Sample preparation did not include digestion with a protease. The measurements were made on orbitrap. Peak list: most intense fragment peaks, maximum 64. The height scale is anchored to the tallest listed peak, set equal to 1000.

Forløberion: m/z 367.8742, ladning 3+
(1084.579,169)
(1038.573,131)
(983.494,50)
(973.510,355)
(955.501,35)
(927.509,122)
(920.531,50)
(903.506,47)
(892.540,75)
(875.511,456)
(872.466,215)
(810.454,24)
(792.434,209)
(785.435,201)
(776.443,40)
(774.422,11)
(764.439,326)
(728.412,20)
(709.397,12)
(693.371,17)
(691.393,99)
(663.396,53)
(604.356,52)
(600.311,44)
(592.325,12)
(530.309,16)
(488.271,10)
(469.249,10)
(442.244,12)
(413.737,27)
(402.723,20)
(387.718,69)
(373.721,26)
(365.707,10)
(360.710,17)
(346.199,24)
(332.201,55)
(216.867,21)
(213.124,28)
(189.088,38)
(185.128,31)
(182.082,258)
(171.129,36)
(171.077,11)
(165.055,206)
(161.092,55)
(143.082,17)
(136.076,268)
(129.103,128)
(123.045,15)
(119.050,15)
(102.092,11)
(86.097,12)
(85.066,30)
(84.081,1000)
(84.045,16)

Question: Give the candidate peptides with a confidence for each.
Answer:
- KTSGKRYVY: 0.99

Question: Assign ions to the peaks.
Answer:
- 84.081: K-NH3 immonium
- 136.076: Y immonium
- 182.082: y1
- 213.124: b2-NH3
- 402.723: b7-NH3^2
- 600.311: y4
- 728.412: y5
- 785.435: y6
- 872.466: y7
- 892.540: a8
- 903.506: b8-NH3
- 920.531: b8
- 955.501: y8-H2O
- 973.510: y8

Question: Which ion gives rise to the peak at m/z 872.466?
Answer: Peak m/z 872.466 -> y7: the last 7 residues (SGKRYVY), charge 1+.